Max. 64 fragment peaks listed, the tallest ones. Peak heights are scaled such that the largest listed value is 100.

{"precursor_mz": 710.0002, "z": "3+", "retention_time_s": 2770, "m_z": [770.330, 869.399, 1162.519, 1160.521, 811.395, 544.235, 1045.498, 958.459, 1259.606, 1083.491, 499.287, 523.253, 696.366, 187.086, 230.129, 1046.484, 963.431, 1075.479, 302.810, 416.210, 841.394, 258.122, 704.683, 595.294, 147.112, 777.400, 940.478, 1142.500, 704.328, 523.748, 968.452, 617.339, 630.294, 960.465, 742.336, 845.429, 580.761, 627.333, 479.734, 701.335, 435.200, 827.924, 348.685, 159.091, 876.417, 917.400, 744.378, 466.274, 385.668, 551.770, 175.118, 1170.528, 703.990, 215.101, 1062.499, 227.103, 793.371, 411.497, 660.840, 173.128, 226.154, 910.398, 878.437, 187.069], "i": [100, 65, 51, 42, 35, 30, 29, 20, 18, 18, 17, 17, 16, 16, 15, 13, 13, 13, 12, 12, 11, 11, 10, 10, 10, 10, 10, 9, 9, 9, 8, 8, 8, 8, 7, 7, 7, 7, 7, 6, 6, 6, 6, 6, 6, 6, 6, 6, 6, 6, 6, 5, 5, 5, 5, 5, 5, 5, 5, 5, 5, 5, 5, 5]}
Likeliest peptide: REEEPEVVDSFDTERYK
Assignment confidence: 99%
Modifications: none | Molecular formula: C91H138N24O35 | Theoretical neutral mass: 2126.9756 Da | Error: +1.5 ppm | Intensity explained: 60% | From protein: Large ribosomal subunit protein mL55 (Mrpl55, Q9CZ83) | Residues whose order the peaks leave open: R1-E4, P5-E6, T13-E14, R15-Y16
Matched peaks:
147.11  y1
215.10  internal VD
227.10  internal EP
348.69  y5^2
385.67  b6^2
435.20  b7^2
466.27  y3
479.73  y7^2
523.25  y8^2
544.24  b4
580.76  y9^2
630.29  y10^2
696.37  y5
703.99  precursor-18^3
704.33  precursor-17^3
742.34  a6
770.33  b6
793.37  y6-18
811.40  y6
869.40  b7
940.48  a8
958.46  y7
968.45  b8
1045.50  y8
1083.49  b9
1142.50  y9-18
1160.52  y9
1170.53  b10
1259.61  y10

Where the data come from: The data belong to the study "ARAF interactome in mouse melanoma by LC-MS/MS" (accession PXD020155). Biological source: Mus musculus. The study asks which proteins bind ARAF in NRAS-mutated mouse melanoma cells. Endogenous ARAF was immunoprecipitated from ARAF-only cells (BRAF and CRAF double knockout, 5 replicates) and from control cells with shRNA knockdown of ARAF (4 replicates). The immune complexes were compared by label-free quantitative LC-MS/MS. Digestion: trypsin. Spectra were acquired by HCD fragmentation; the instrument was Q Exactive HF-X.